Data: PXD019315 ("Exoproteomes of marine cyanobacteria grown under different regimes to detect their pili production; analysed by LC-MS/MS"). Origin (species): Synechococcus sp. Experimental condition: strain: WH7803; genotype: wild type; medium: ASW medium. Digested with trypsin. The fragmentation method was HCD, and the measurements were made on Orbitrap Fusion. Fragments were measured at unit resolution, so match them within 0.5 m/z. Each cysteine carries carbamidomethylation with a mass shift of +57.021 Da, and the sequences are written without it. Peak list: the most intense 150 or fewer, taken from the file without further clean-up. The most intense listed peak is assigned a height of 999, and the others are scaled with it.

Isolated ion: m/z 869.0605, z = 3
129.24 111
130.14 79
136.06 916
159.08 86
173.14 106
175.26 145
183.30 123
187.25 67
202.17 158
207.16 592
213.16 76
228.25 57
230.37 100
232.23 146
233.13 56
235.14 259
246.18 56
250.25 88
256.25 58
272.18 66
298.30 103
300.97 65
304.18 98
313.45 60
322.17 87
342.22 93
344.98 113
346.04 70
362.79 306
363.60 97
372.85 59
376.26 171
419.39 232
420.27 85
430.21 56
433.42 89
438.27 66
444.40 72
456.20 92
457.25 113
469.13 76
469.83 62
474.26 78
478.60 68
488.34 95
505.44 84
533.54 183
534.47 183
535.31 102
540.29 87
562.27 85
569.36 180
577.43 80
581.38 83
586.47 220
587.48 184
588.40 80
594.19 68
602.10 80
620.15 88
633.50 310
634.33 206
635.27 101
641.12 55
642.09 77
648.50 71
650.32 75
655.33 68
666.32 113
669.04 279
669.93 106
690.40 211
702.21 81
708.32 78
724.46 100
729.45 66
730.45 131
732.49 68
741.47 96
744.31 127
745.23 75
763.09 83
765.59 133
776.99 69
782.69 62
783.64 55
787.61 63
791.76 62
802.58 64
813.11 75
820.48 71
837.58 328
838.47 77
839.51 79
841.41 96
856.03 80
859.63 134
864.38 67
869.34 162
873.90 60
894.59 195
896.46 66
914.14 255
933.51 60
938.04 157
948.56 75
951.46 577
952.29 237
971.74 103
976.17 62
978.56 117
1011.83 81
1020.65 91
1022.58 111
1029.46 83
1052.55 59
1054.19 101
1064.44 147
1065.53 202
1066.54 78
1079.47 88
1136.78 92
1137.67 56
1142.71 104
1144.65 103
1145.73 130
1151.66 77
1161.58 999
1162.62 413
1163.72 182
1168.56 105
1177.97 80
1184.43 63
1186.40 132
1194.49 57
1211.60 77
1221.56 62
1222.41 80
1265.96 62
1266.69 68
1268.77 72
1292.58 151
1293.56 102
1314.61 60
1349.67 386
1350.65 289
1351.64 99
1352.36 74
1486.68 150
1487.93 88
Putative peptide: YASNLDDGPWHGMPLGGFGAGCLGR
How sure: 99%
Error: -1.6 ppm; Cleavages seen: 19 of 24; Protein: Bile acid beta-glucosidase (L3556_10665, A0ABT6F0K3); Residues: 24-48
Assignments: 175.26 y1+ | 232.23 y2+ | 173.14 y3++ | 505.44 y4+ | 562.27 y5+ | 633.50 y6+ | 690.40 y7+ | 894.59 y9+ | 951.46 y10+ | 1064.44 y11+ | 1161.58 y12+ | 581.38 y12++ | 1292.58 y13+ | 1349.67 y14+ | 1486.68 y15+ | 914.14 y18++ | 971.74 y19++ | 1142.71 y22++ | 1186.40 y23++ | 1221.56 y24++ | 235.14 b2+ | 322.17 b3+ | 1022.58 b20++ | 1144.65 y12-NH3+ | 304.18 b3-H2O+ | 207.16 a2+ | 136.06 Y immonium | 159.08 W immonium | 952.29 y10+ isotope | 1162.62 y12+ isotope | 1293.56 y13+ isotope | 1350.65 y14+ isotope